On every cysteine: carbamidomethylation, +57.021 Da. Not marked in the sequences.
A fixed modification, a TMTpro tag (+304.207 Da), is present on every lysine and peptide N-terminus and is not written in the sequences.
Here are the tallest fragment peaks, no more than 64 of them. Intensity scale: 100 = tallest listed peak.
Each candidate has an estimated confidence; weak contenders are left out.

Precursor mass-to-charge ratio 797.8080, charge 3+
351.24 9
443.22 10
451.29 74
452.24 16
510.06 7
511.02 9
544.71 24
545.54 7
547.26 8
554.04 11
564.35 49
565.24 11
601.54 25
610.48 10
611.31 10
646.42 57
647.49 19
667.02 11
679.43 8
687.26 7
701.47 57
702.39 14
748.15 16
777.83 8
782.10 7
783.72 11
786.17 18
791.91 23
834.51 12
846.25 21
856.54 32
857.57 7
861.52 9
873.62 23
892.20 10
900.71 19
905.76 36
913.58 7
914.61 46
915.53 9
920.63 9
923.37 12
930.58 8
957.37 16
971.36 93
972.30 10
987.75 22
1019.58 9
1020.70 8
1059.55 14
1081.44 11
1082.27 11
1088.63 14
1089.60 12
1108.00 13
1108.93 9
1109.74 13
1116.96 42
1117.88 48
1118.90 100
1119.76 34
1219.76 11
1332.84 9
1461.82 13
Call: IEVPLYSLLEQTHLK (confident, 99%)
Modified residues: only the fixed ones
Chemical formula: C99[13C]14H185N21[15N]4O30
Precursor mass error: -2.0 ppm
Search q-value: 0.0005
Source protein: Heat shock protein 105 kDa (HSPH1, Q92598)
Species: Homo sapiens
Neutral mass: 2390.402 Da
Assigned peaks:
| m/z | ion |
|---|---|
| 351.24 | y(3)^2 |
| 451.29 | y(1) |
| 452.24 | y(1) iso1 |
| 547.26 | b(2) |
| 554.04 | b(7)^2 |
| 564.35 | y(2) |
| 565.24 | y(2) iso1 |
| 601.54 | b(8)-18^2 |
| 610.48 | b(8)^2 |
| 646.42 | b(3) |
| 647.49 | b(3) iso1 |
| 667.02 | b(9)^2 |
| 687.26 | y(9)^2 |
| 701.47 | y(3) |
| 702.39 | y(3) iso1 |
| 791.91 | p-18^3 |
| 846.25 | b(12)^2 |
| 856.54 | b(5) |
| 857.57 | b(5) iso1 |
| 873.62 | y(12)^2 |
| 905.76 | b(13)-18^2 |
| 913.58 | y(5)-17 |
| 914.61 | b(13)^2 |
| 923.37 | y(13)^2 |
| 930.58 | y(5) |
| 971.36 | b(14)^2 |
| 987.75 | y(14)^2 |
| 1019.58 | b(6) |
| 1059.55 | y(6) |
| 1088.63 | b(7)-18 |
| 1089.60 | b(7)-18 iso1 |
| 1219.76 | b(8) |
| 1332.84 | b(9) |
| 1461.82 | b(10) |

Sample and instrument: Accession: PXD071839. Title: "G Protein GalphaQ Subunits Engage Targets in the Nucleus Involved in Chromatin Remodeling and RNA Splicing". The sample comes from Homo sapiens. Conditions of this sample: strain: HEK293A; material: cells; extract: streptavidin pulldown of biotinylated proteins; multiplexed conditions: Galphaq(Q209L)-TurboID, Galphaq(wild type)-TurboID, TurboID-CaaX control. Protein cleavage by trypsin. The fragmentation method was CID, and the measurements were made on Orbitrap Fusion. The fragment scans are low resolution (about ±0.5 m/z).